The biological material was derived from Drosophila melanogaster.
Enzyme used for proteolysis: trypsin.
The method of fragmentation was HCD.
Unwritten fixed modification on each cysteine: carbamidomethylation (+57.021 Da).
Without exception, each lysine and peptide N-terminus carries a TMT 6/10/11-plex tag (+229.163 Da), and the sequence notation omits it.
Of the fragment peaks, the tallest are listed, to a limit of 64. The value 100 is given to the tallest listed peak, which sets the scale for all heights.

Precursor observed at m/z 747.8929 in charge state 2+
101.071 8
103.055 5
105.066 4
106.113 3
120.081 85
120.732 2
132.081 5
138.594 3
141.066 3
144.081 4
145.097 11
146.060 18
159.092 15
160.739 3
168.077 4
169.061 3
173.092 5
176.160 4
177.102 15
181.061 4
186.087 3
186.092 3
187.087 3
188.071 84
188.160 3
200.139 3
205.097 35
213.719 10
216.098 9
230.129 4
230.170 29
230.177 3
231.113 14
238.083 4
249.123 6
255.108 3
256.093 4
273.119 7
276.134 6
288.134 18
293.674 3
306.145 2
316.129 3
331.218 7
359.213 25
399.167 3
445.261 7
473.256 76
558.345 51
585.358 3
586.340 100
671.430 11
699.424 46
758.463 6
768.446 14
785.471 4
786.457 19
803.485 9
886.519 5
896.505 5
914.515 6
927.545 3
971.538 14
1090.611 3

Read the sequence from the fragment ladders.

The uncharged mass of the precursor at m/z 747.8929 (2+) is 1493.771 Da.

The b-ion series, read from the N-terminus, with a start of 1.007 (one proton):
b1 359.213: +358.206 = E with the terminal +229.16
b2 473.256: +114.043 = N
b3 586.340: +113.084 = L/I
b4 699.424: +113.084 = L/I
b5 786.457: +87.033 = S
b6 914.515: +128.058 = Q
b7 971.538: +57.023 = G
(MH+ - H2O) less the final b ion: 505.23 = a gap, left open

So far the sequence reads ENLLSQG[gap 505.23], with masses in place of the unread parts. Mass does not tell L from I, so L stands for either.

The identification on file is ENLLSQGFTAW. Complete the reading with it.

505.23 = FTAW (calculated 505.233)
The peptide's calculated mass is 1493.772 Da.

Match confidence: 99%
Marked peaks: 205.097 y1, 276.134 y2, 359.213 b1, 473.256 b2, 586.340 b3, 699.424 b4, 786.457 b5, 914.515 b6, 971.538 b7, 187.087 y1-H2O, 768.446 b5-H2O, 896.505 b6-H2O, 331.218 a1, 445.261 a2, 558.345 a3, 671.430 a4, 758.463 a5, 886.519 a6, 145.097 internal TA-CO, 173.092 internal TA, 186.087 internal QG, 216.098 internal SQ, 231.113 internal FT-H2O, 249.123 internal FT, 255.108 internal SQG-H2O, 273.119 internal SQG, 288.134 internal GFT-H2O, 306.145 internal GFT, 101.071 immonium Q, 120.081 immonium F, 159.092 immonium W, 230.170 intact tag